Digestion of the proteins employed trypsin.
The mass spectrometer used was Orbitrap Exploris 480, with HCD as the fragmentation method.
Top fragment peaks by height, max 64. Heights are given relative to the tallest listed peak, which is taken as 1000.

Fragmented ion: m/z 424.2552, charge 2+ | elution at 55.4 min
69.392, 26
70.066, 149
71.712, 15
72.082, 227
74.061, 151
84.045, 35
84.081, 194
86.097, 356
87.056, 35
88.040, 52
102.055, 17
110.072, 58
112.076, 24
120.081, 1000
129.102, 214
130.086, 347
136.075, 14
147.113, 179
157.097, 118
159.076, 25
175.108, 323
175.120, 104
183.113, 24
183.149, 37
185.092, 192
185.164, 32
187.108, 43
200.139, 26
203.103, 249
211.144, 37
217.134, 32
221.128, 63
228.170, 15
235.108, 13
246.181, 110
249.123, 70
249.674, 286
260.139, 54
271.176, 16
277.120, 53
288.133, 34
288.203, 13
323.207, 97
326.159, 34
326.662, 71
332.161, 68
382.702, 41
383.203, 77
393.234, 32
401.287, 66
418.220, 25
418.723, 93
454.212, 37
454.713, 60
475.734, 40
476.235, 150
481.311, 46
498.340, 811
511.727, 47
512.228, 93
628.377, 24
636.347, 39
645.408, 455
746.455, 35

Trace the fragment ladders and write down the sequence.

Precursor m/z 424.2552 at 2+ works out to 846.496 Da neutral mass.

The y ions, taken from the C-terminus, build up from water plus a proton (19.018):
y1 175.120: +156.102 = R
y2 288.203: +113.083 = L/I
y3 401.287: +113.084 = L/I
y4 498.340: +97.053 = P
y5 645.408: +147.068 = F
y6 746.455: +101.047 = T
MH+ - last y ion: 101.05 = T

The peptide in the match is TTFPLIR, at 846.496 Da by calculation. The steps do not tell L from I, so the letters chosen there are not shown by the ladders.

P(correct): 0.99
Fragment assignments: 70.07 P immonium, 74.06 a1, 86.10 L/I immonium, 120.08 F immonium, 175.11 a2, 175.12 y1, 183.15 int PL-CO, 185.09 b2-H2O, 203.10 b2, 211.14 int PL, 221.13 int TF-CO, 249.12 int TF, 249.67 y4²⁺, 271.18 y2-NH3, 288.20 y2, 323.21 y5²⁺, 332.16 b3-H2O, 401.29 y3, 481.31 y4-NH3, 498.34 y4, 628.38 y5-NH3, 645.41 y5, 746.46 y6